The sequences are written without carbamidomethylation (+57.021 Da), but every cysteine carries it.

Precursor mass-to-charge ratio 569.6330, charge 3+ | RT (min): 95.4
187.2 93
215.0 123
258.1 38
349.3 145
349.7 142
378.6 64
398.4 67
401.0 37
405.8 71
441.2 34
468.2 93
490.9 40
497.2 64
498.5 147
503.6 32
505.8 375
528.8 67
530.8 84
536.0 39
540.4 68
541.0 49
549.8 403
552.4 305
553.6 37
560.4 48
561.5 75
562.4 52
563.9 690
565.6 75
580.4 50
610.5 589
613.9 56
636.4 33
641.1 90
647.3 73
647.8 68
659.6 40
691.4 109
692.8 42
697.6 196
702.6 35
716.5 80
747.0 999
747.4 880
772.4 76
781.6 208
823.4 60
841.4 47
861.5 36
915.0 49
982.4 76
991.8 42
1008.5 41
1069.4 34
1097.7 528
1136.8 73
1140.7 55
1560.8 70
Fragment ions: 697.6: y7, 349.3: y7++, 405.8: y8++, 505.8: b10++, 1560.8: b16, 691.4: b7-H2O, 610.5: y6 or b6, 1097.7: b11 or y11, 563.9: precursor-H2O+++
Shortlist:
1. GACHPSVMGLSPVPAVK	90%
Modifications: only the fixed ones
Formula: C74H123N21O21S2
Precursor mass error: +7.5 ppm
Intensity explained: 33%
Measured neutral mass: 1705.877 Da
Residues the ladder does not order: G1-G9, S11-V16

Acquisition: Material from Desulfonema limicola str. Jadebusen was analysed. Sample conditions: strain: Jadebusen; material: cells; extract: whole-cell urea/thiourea lysate, tryptic in-solution digest (shotgun). The digestion used trypsin. Mass spectrometer: Bruker Daltonics amaZon series. Fragment masses are of low resolution, good to about 0.5 m/z.